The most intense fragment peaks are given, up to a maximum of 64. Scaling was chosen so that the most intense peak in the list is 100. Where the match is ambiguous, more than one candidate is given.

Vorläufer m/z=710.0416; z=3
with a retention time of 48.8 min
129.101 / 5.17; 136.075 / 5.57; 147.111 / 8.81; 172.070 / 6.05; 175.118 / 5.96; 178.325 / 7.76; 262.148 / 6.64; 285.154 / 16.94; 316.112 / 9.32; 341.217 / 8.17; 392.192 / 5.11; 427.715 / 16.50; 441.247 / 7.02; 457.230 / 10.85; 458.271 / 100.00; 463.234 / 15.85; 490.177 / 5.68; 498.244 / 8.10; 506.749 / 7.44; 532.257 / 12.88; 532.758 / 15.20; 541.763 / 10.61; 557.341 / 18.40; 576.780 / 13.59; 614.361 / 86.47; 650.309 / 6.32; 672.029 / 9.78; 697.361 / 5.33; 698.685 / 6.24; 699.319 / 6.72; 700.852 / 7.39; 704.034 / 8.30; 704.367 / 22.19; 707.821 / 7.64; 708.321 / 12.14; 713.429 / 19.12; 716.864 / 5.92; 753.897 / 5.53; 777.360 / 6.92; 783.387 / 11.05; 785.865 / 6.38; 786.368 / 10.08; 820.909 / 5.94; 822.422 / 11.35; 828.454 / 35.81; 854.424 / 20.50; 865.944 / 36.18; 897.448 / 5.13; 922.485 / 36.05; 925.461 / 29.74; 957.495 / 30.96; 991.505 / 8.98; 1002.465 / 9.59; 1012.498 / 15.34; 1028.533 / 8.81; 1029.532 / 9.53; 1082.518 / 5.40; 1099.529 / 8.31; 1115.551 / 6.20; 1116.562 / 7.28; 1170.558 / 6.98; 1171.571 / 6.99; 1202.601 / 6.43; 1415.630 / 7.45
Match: NGLLSHIEREPADHALIDK (almost certain)
PTMs: none
Monoisotopic mass: 2127.1073 Da
Explained intensity: 22%
Bond coverage: 10 of 18
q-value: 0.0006
Neutral mass: 2127.103 Da
Fragment assignments:
129.101 / 5.17 = y1-H2O; 136.075 / 5.57 = ?; 147.111 / 8.81 = y1; 172.070 / 6.05 = b2; 175.118 / 5.96 = ?; 178.325 / 7.76 = ?; 262.148 / 6.64 = ?; 285.154 / 16.94 = b3; 316.112 / 9.32 = ?; 341.217 / 8.17 = ?; 392.192 / 5.11 = ?; 427.715 / 16.50 = ?; 441.247 / 7.02 = ?; 457.230 / 10.85 = ?; 458.271 / 100.00 = ?; 463.234 / 15.85 = ?; 490.177 / 5.68 = ?; 498.244 / 8.10 = ?; 506.749 / 7.44 = ?; 532.257 / 12.88 = ?; 532.758 / 15.20 = ?; 541.763 / 10.61 = ?; 557.341 / 18.40 = ?; 576.780 / 13.59 = ?; 614.361 / 86.47 = ?; 650.309 / 6.32 = ?; 672.029 / 9.78 = y18^3; 697.361 / 5.33 = y12^2; 698.685 / 6.24 = ?; 699.319 / 6.72 = ?; 700.852 / 7.39 = ?; 704.034 / 8.30 = precursor-H2O^3; 704.367 / 22.19 = precursor-NH3^3; 707.821 / 7.64 = ?; 708.321 / 12.14 = ?; 713.429 / 19.12 = ?; 716.864 / 5.92 = b13^2; 753.897 / 5.53 = y13^2; 777.360 / 6.92 = ?; 783.387 / 11.05 = ?; 785.865 / 6.38 = ?; 786.368 / 10.08 = ?; 820.909 / 5.94 = b15^2; 822.422 / 11.35 = y14^2; 828.454 / 35.81 = ?; 854.424 / 20.50 = ?; 865.944 / 36.18 = y15^2; 897.448 / 5.13 = ?; 922.485 / 36.05 = y16^2; 925.461 / 29.74 = ?; 957.495 / 30.96 = ?; 991.505 / 8.98 = b18^2; 1002.465 / 9.59 = ?; 1012.498 / 15.34 = ?; 1028.533 / 8.81 = ?; 1029.532 / 9.53 = ?; 1082.518 / 5.40 = ?; 1099.529 / 8.31 = ?; 1115.551 / 6.20 = ?; 1116.562 / 7.28 = ?; 1170.558 / 6.98 = ?; 1171.571 / 6.99 = ?; 1202.601 / 6.43 = ?; 1415.630 / 7.45 = ?

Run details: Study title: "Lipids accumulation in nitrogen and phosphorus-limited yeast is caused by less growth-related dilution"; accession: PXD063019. Species in the dataset: Yarrowia lipolytica and Rhodotorula toruloides. Recorded for this sample: strain: IFO0880; material: cells; method: label-free data-dependent acquisition, Orbitrap Fusion Lumos. The enzyme used for digestion was trypsin. Fragmentation method: HCD.